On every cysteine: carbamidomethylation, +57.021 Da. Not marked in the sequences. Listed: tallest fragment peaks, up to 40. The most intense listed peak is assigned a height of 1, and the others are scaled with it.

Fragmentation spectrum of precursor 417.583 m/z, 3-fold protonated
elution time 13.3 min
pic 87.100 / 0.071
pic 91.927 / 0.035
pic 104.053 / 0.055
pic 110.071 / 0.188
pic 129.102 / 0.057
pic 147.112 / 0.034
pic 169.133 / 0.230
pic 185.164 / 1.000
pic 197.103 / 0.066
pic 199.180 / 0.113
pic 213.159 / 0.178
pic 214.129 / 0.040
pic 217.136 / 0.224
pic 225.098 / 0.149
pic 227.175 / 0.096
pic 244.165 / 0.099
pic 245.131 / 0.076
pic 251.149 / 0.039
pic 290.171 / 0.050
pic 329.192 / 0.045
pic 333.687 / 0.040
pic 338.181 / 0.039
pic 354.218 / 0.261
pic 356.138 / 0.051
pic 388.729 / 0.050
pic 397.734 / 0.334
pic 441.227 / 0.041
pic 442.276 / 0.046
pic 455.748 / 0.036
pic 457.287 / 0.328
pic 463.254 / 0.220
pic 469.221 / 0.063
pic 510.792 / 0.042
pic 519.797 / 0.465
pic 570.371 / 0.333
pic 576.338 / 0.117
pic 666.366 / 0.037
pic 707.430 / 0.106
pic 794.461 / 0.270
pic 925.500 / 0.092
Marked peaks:
104.053: imm(M)
110.071: imm(H)
129.102: y1-H2O
147.112: y1
185.164: a2
197.103: internal-SH-CO
199.180: internal-IL-CO
213.159: b2
214.129: internal-GR
217.136: internal-LM-CO
225.098: internal-SH
227.175: internal-IL
244.165: y2
245.131: internal-LM
251.149: internal-HL
338.181: internal-SHL
354.218: y6++
356.138: internal-MSH
388.729: b7-H2O++
397.734: b7++
457.287: b4
463.254: y8++
469.221: internal-LMSH
510.792: y9-H2O++
519.797: y9++
570.371: y5
576.338: y10++
707.430: y6
794.461: b7
925.500: y8
Suggested sequence: VILMSHLGRPK, high
Modifications: none
Formula: C56H99N17O13S
Monoisotopic mass: 1249.7329 Da
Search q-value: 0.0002
Protein match: Phosphoglycerate kinase (pgk, A0A1H3A1R9)
Location: 56-66
Protein's organism: Tepidimicrobium xylanilyticum
Precursor neutral mass: 1249.727 Da
Order not fixed by the main ion series: G8-R9

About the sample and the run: Sample conditions: organism: SEM1b microbial consortium (Ruminiclostridium thermocellum, Coprothermobacter proteolyticus, Methanothermobacter thermautotrophicus and others); material: cells from culture; medium: spruce cellulose medium; time: 18 h. Cleavage enzyme: trypsin. Instrument: Q Exactive (fragmentation by HCD).